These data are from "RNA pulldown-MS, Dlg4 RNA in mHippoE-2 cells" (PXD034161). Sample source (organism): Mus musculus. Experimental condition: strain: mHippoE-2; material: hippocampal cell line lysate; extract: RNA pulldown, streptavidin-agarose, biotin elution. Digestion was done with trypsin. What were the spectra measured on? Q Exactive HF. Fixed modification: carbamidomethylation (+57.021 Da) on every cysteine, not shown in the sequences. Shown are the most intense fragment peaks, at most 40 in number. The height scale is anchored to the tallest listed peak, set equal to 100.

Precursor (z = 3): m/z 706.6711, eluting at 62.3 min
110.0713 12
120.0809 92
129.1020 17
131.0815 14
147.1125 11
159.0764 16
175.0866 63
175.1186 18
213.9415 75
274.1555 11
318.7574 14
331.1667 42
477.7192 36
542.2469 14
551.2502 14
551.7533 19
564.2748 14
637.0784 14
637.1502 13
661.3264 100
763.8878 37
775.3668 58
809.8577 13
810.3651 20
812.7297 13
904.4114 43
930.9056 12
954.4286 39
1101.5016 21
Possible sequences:
- TPGFHTPSEFLENPSQSSR [90%]
Modifications: none
Elemental formula: C92H136N26O32
Calculated mass: 2116.9814 Da
Error: +4.8 ppm
Share of listed intensity explained: 60%
Bond coverage: 7 of 18
Neutral mass: 2116.991 Da
Stretches of unproven order: T1-E9, S15-S18
Peaks accounted for: 175.1186 = y1; 564.2748 = y5; 661.3264 = y6; 331.1667 = y6++; 775.3668 = y7; 904.4114 = y8; 954.4286 = b9; 477.7192 = b9++; 1101.5016 = b10; 551.2502 = b10++; 542.2469 = b10-H2O++; 110.0713 = immonium H; 120.0809 = immonium F; 551.7533 = b10++ iso1